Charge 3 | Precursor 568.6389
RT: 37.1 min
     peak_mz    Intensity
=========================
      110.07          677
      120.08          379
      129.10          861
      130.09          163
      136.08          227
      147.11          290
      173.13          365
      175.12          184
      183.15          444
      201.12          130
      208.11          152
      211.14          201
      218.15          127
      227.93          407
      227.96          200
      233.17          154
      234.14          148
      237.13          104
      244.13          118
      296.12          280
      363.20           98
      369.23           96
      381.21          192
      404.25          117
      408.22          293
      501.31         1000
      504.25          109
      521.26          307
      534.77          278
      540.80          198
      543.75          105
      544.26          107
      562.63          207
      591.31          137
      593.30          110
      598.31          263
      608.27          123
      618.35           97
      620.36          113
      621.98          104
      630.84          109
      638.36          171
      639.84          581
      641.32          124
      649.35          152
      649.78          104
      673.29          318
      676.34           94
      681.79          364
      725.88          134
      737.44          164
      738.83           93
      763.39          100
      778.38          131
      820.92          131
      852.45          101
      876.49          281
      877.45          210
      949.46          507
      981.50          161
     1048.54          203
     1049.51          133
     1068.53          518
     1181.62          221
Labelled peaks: 147.11 y1 | 218.15 y2 | 404.25 y4 | 501.31 y5 | 638.36 y6 | 737.44 y7 | 981.50 y9 | 1068.53 y10 | 534.77 y10^2+ | 1181.62 y11 | 591.31 y11^2+ | 639.84 y12^2+ | 852.45 b8 | 129.10 y1-H2O | 130.09 y1-NH3 | 201.12 y2-NH3 | 620.36 y6-H2O | 630.84 y12-H2O^2+ | 208.11 b2-H2O | 296.12 b3-NH3 | 408.22 b4-H2O | 618.35 b6-H2O | 949.46 b9-H2O | 1048.54 b10-H2O | 1049.51 b10-NH3 | 593.30 b11-H2O^2+ | 562.63 precursor-H2O^3+ | 183.15 int. LP-CO | 211.14 int. LP | 237.13 int. VH | 641.32 int. PLSEDV | 110.07 Imm-H
First choice: QPSLPLSEDVHPSVAK (near certain, 99%)
Modifications: none | Mass error: +3.4 ppm | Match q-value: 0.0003 | Protein match: BAG family molecular chaperone regulator 5 (Bag5, Q8CI32) | Location: 170-185 | Species: Mus musculus | Residues whose order the peaks leave open: Q1-L4, S13-V14

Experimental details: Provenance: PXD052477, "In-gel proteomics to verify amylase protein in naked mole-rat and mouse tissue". The study's record names Mus musculus and Heterocephalus glaber. Sample conditions: extract: in-gel tryptic digest. Cleavage enzyme: trypsin. The measurements used Orbitrap Exploris 480 as the mass spectrometer and HCD for fragmentation.